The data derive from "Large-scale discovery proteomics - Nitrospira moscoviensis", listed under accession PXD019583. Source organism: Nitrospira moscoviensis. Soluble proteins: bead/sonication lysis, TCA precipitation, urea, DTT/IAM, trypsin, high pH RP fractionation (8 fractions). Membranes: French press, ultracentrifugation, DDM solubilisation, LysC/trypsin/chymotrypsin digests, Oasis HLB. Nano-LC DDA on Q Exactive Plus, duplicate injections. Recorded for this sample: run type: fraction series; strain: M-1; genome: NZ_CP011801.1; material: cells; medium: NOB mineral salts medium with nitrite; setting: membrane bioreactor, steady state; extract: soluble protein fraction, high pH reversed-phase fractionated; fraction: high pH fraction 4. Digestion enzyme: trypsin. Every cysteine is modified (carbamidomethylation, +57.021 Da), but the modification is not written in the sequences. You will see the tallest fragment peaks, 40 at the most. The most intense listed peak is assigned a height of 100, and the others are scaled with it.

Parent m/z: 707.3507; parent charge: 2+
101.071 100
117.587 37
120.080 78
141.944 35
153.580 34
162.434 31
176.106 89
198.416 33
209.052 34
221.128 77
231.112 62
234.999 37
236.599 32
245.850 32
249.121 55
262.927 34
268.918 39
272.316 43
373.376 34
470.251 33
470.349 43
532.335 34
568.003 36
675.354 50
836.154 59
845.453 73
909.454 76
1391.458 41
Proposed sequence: FTQQGLTTM(ox)KDK [high, 90%]
Modifications: oxidation on M9 | Molecular formula: C60H100N16O21S | Calculated mass: 1412.6970 Da | Mass error: -7.2 ppm | Matched intensity: 37% | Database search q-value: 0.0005 | Taxon: Nitrospira moscoviensis | Order taken from the database: F1-T2, G5-L6, T7-K12
Fragment ions:
mz,ion
101.07,Imm-Q
120.08,Imm-F
221.13,a2
231.11,b2-H2O
249.12,b2
675.35,b6
909.45,y8